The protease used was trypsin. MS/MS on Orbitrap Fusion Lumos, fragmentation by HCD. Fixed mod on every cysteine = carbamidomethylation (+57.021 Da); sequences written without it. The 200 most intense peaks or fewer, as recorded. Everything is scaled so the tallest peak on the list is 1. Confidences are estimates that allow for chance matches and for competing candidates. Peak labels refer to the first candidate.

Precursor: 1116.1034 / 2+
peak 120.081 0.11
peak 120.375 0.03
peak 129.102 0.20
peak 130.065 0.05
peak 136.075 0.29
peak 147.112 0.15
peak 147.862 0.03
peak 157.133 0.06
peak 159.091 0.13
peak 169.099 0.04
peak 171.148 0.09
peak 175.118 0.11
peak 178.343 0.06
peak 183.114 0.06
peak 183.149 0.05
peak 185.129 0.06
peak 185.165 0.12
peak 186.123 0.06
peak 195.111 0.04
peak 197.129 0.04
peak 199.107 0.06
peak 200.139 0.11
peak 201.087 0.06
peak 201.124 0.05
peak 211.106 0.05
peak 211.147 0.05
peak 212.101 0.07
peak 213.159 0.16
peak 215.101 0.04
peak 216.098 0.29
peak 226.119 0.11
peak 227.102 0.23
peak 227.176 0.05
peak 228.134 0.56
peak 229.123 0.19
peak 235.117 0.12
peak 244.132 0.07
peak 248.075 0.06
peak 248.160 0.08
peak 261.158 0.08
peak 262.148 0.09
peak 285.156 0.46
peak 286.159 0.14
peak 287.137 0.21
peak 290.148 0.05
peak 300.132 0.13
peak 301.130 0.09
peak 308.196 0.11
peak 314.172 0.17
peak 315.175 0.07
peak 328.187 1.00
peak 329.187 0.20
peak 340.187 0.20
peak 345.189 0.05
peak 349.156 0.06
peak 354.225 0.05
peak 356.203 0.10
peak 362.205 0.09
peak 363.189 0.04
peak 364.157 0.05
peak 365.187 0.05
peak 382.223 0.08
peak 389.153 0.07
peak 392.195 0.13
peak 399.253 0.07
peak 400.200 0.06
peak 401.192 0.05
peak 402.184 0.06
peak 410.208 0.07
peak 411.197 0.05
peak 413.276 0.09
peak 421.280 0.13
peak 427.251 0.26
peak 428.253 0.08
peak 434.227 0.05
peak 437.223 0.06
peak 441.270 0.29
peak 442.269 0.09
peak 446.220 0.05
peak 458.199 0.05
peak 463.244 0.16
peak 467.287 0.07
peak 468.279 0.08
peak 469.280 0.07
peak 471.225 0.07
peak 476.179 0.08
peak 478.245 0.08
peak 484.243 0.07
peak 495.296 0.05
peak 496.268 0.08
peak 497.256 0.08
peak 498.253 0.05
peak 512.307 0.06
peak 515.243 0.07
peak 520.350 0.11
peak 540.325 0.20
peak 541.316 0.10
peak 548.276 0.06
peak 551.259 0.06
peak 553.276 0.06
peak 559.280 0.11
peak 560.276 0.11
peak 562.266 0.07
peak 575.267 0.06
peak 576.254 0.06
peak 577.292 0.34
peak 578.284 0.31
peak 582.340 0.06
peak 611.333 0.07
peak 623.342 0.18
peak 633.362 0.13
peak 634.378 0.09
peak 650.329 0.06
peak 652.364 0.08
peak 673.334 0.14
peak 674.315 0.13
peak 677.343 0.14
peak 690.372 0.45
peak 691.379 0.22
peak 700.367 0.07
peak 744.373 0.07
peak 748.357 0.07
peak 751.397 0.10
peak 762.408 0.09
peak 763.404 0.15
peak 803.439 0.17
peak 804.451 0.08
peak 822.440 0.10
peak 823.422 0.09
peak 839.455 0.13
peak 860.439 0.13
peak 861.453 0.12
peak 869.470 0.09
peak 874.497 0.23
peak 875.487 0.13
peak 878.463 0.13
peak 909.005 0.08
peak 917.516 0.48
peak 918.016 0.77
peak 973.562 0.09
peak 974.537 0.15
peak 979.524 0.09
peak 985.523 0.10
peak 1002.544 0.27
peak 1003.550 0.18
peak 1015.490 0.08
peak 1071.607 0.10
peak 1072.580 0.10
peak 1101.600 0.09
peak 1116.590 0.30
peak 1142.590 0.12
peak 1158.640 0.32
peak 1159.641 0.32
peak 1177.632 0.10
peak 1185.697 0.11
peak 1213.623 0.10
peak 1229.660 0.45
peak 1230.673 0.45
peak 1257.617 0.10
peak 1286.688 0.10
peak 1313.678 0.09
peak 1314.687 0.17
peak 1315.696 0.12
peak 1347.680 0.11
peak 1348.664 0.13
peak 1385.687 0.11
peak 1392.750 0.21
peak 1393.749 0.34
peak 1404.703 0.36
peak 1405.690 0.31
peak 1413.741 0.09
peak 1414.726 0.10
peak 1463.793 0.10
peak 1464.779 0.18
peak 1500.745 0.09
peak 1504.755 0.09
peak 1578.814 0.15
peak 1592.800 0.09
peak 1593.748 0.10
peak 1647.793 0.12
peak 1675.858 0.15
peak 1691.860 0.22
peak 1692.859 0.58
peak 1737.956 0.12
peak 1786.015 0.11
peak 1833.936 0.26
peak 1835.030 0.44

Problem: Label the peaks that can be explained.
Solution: y1 +K = 147.112; y2 +N = 261.158; y3 +T = 362.205; y4 +T = 463.244; y5 +N = 577.292; y6 +L = 690.372; y8 +AI = 874.497; y11 +GVQ = 1158.640; y13 +YA = 1392.750; y14 +A = 1463.793; y16 +NN = 1691.860; b3 +LDV = 328.187; b4 +L = 441.270; b8 = 839.455; b9 +Y = 1002.544; b12 +AGV = 1229.660; y1-H2O = 129.102; y2-NH3 = 244.132; y4-NH3 = 446.220; y5-H2O = 559.280; y5-NH3 = 560.276; y9-NH3 = 985.523; b2-H2O = 211.106; b7-NH3 = 751.397; b8-NH3 = 822.440; a2 = 201.124; a4 = 413.276; int(AGV) = 228.134; int(GVQ) = 285.156; int(NNA) = 300.132; int(DVLV) = 427.251; imm(Y) = 136.075; int(GVQ) isotope = 286.159; b3 isotope = 329.187; int(DVLV) isotope = 428.253; y6 isotope = 691.379; b9 isotope = 1003.550; y11 isotope = 1159.641; b12 isotope = 1230.673; y13 isotope = 1393.749

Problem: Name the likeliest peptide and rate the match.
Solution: LDVLVNNAYAGVQAILNTTNK (99%)
Probable second peptide in the scan: SQALDAFDGADYTAAITFLDK (2+, m/z 1117.04): b2 = 216.098; b3 = 287.137; b5 = 515.243; y5 = 623.342; y13 = 1385.687; y15 = 1647.793